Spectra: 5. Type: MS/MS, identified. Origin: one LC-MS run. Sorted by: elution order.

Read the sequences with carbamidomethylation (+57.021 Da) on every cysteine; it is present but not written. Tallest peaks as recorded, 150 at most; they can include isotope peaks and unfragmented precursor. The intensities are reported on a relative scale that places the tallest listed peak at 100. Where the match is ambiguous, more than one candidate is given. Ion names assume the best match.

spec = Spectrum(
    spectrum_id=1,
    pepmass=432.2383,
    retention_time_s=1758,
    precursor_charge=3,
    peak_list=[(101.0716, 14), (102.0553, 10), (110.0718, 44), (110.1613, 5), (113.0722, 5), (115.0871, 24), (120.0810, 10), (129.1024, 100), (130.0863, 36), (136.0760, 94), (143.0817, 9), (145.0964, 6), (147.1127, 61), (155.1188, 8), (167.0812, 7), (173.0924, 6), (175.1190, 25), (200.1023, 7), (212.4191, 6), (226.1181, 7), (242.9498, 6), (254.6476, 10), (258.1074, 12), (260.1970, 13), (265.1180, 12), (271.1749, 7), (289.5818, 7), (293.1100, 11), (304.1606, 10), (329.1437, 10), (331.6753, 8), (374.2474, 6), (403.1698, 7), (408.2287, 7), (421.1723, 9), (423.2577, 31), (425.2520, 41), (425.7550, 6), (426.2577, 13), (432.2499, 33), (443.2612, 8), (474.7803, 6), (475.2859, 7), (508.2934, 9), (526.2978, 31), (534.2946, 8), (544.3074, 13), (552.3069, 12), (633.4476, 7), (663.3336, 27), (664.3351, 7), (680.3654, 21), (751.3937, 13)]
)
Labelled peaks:
ion	m/z
imm. Q	101.0716
imm. E	102.0553
internal AA-CO	115.0871
y1-H2O	129.1024
y1-NH3	130.0863
imm. Y	136.0760
internal AA	143.0817
internal AT-CO	145.0964
y1	147.1127
internal AT	173.0924
internal AQ	200.1023
internal QE	258.1074
y2	260.1970
b3	271.1749
internal AQE	329.1437
y5-H2O 2+	331.6753
internal QEY	421.1723
y3	423.2577
b5-H2O	425.2520
b5-H2O iso1	426.2577
b5	443.2612
b6-H2O	526.2978
y4-H2O	534.2946
b6	544.3074
y4	552.3069
y5-NH3	663.3336
y5-NH3 iso1	664.3351
y5	680.3654
y6	751.3937
Hits: {"KAAATTAQEYLK": "99%"}
Calculated monoisotopic mass: 1293.6929 Da
Protein: Villin-1 (VIL1, P09327)
Location: 672-683
Order taken from the database: K1-A3, A4-T5

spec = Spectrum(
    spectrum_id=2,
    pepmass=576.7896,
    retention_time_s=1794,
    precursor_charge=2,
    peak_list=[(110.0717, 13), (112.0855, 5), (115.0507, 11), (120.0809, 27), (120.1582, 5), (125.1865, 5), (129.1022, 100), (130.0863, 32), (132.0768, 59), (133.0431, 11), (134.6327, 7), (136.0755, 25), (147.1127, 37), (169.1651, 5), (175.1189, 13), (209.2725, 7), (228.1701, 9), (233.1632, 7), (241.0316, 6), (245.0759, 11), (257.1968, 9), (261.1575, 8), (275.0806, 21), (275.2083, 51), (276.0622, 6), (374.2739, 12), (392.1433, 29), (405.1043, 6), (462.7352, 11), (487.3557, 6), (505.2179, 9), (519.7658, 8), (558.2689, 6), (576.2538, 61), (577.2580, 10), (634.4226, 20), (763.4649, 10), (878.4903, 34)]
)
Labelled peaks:
ion	m/z
imm. F	120.0809
y1-H2O	129.1022
y1-NH3	130.0863
imm. C(cam)	133.0431
y1	147.1127
internal VK	228.1701
internal FL-CO	233.1632
internal DE	245.0759
y2-H2O	257.1968
internal FL	261.1575
b2	275.0806
y2	275.2083
internal CD	276.0622
y3	374.2739
internal DEF	392.1433
internal CDE	405.1043
y4	487.3557
y8 2+	519.7658
y5	634.4226
y6	763.4649
y7	878.4903
Hits: {"NCDEFLVKK": "99%"}
Calculated monoisotopic mass: 1151.5645 Da
Protein: Cytoplasmic aconitate hydratase (ACO1, P21399)
Location: 49-57
Order taken from the database: none

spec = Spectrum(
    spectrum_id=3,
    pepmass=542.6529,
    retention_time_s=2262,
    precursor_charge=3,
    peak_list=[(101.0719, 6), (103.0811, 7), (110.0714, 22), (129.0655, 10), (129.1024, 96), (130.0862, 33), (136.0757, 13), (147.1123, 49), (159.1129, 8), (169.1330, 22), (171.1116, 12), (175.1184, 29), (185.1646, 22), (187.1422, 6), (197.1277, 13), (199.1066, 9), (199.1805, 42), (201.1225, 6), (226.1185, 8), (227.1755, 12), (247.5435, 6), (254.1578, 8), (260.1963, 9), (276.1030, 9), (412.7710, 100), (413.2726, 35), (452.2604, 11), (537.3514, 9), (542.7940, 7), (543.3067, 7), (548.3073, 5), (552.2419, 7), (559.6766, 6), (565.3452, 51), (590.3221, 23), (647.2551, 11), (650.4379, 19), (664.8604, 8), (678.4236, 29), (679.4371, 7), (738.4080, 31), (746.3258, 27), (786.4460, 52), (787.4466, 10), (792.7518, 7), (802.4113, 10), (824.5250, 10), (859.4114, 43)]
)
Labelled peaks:
ion	m/z
imm. Q	101.0719
y1-H2O	129.1024
y1-NH3	130.0862
y1	147.1123
y3 2+	187.1422
y2	260.1963
y7 2+	412.7710
y7 2+ iso1	413.2726
internal PRPT	452.2604
internal PRPTI	565.3452
internal PRPTII	678.4236
b7-CH4SO	738.4080
b7	802.4113
y7	824.5250
Hits: {"KM(ox)QGILDPRPTIIK": "90%"}
Calculated monoisotopic mass: 1624.9334 Da
Protein: Gephyrin (GPHN, Q9NQX3)
Location: 645-658
Order taken from the database: K1-D7, P8-T11

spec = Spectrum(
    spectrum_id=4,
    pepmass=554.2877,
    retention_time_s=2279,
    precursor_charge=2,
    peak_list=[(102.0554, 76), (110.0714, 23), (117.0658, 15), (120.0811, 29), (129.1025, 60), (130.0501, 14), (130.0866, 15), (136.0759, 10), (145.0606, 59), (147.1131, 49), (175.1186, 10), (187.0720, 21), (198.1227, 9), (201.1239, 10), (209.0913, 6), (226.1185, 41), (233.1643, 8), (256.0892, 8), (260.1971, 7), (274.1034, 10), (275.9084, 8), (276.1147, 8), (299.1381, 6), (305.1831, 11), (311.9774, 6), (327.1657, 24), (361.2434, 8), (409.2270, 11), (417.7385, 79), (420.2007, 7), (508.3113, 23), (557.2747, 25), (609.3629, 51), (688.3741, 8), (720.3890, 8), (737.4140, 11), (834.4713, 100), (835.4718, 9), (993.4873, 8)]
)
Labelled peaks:
ion	m/z
imm. E	102.0554
a2	117.0658
imm. F	120.0811
y1-H2O	129.1025
y1-NH3	130.0866
b2	145.0606
y1	147.1131
internal GE	187.0720
internal PQ-CO	198.1227
internal PQ	226.1185
b3-H2O	256.0892
y2	260.1971
b3	274.1034
y5 2+	305.1831
internal PQT	327.1657
y3	361.2434
y7-NH3 2+	409.2270
y7 2+	417.7385
y4	508.3113
y5	609.3629
y6-NH3	720.3890
y6	737.4140
y7	834.4713
y7 iso1	835.4718
Hits: {"SGEPQTFTLK": "99%"}
Calculated monoisotopic mass: 1106.5608 Da
Protein: Integrin beta-1 (ITGB1, P05556)
Location: 125-134
Order taken from the database: S1-G2

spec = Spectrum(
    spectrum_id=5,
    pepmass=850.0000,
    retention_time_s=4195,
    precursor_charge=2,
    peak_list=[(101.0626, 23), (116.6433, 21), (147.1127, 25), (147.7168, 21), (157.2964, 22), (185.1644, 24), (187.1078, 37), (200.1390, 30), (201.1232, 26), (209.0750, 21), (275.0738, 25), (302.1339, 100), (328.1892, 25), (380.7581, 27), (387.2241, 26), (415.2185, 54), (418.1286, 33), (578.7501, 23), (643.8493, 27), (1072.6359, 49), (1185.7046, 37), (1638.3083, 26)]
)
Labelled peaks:
ion	m/z
y1	147.1127
b2	187.1078
internal TV	201.1232
b3	302.1339
internal VDL	328.1892
a4	387.2241
b4	415.2185
y9	1072.6359
Hits: {"SVDLVIQELINTVKK": "90%"}
Calculated monoisotopic mass: 1697.9927 Da
Protein: Dynamin-3 (DNM3, Q9UQ16)
Location: 427-441
Order taken from the database: S1-V2, V5-I6, Q7-K14

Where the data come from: This sample is of Homo sapiens origin. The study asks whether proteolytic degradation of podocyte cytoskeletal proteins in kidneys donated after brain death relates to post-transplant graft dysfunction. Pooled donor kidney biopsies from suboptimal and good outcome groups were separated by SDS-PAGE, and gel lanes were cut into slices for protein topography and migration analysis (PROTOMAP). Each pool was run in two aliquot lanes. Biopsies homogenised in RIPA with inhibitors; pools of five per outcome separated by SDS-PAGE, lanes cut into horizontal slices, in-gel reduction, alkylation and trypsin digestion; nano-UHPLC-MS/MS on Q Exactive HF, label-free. Conditions of this sample: run type: fraction series; material: kidney cortex biopsy, pooled; fraction: gel slice 08. Enzyme: trypsin. Data were collected on Q Exactive HF.